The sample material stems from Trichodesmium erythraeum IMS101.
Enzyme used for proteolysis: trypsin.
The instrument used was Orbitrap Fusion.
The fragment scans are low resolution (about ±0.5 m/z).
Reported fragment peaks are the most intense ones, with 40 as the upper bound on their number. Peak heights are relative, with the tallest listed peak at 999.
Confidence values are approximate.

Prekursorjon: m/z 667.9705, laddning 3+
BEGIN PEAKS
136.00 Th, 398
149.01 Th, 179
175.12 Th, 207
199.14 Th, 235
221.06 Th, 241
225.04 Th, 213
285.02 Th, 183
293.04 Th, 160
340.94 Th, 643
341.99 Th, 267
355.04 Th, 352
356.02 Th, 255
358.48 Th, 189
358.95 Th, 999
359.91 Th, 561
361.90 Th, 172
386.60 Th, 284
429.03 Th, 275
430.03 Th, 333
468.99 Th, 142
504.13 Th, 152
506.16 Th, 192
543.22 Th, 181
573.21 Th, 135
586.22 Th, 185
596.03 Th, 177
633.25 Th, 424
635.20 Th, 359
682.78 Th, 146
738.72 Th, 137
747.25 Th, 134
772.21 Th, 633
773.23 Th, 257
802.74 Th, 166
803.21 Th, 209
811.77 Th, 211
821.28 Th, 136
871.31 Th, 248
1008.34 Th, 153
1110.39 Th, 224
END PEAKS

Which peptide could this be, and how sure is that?
ESYEEVKEHVHEMAER
P(correct): 0.99

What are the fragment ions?
772.21 is y6, 633.25 is y10^2, 136.00 is imm Y, 635.20 is y5, 386.60 is y6^2, 773.23 is y6 isotope, 871.31 is y7, 811.77 is y13^2, 175.12 is y1, 506.16 is y4, 543.22 is b13^3, 596.03 is y14^3, 1008.34 is y8, 682.78 is y11^2, 747.25 is y12^2

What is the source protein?
Ferritin and Dps (dps, Q5GMY2), residues 70 to 85.

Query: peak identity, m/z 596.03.
m/z 596.03 = y14^3; the last 14 residues (YEEVKEHVHEMAER), charge 3+.

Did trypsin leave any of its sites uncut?
1, on the C-terminal side of K7.

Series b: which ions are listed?
b13.